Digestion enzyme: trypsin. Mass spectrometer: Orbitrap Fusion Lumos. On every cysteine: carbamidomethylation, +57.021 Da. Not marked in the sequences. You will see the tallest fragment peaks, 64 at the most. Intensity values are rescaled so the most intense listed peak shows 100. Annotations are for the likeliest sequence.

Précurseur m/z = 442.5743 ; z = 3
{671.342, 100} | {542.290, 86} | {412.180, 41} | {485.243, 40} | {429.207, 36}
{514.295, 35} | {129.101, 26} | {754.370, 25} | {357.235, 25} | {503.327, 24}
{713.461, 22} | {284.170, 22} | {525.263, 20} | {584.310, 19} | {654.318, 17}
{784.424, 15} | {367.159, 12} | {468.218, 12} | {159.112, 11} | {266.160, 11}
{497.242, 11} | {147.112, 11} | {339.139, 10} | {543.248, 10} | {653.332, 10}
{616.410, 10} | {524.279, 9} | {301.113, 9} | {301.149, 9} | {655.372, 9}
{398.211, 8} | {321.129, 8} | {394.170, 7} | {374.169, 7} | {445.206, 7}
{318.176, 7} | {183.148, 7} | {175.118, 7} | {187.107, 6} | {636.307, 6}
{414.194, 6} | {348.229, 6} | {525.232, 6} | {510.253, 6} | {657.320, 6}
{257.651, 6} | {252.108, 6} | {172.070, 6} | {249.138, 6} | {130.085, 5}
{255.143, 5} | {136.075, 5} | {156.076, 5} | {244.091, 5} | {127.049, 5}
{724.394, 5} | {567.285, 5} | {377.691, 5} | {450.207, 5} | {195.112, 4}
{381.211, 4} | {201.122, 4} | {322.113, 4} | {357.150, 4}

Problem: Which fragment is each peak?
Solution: 147.112 = y1 +K, 284.170 = y2 +H, 398.211 = y3 +N, 485.243 = y4 +S, 584.310 = y5 +V, 671.342 = y6 +S, 784.424 = y7 +I, 301.149 = b3 +KGD, 429.207 = b4 +Q, 542.290 = b5 +I, 655.372 = b6 +I, 129.101 = y1-H2O, 130.085 = y1-NH3, 266.160 = y2-H2O, 468.218 = y4-NH3, 567.285 = y5-NH3, 653.332 = y6-H2O, 654.318 = y6-NH3, 412.180 = b4-NH3, 524.279 = b5-H2O, 525.263 = b5-NH3, 724.394 = b7-H2O, 514.295 = a5, 159.112 = int. SV-CO, 187.107 = int. SV, 201.122 = int. IS, 244.091 = int. DQ, 252.108 = int. NH, 301.113 = int. GDQ, 321.129 = int. SNH-H2O, 339.139 = int. SNH, 414.194 = int. GDQI

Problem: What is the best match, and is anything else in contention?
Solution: KGDQIISVSNHK
Confidence in the match: confident
Other possibilities: -

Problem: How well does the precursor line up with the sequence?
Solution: Computed m/z 442.5772, giving -6.7 ppm error.

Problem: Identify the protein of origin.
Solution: C-terminal processing peptidase (Fjoh_2561, A5FGS8), residues 273 to 284.

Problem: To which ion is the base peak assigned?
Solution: That peak, m/z 671.342, is y6: the last 6 residues (SVSNHK), charge 1+.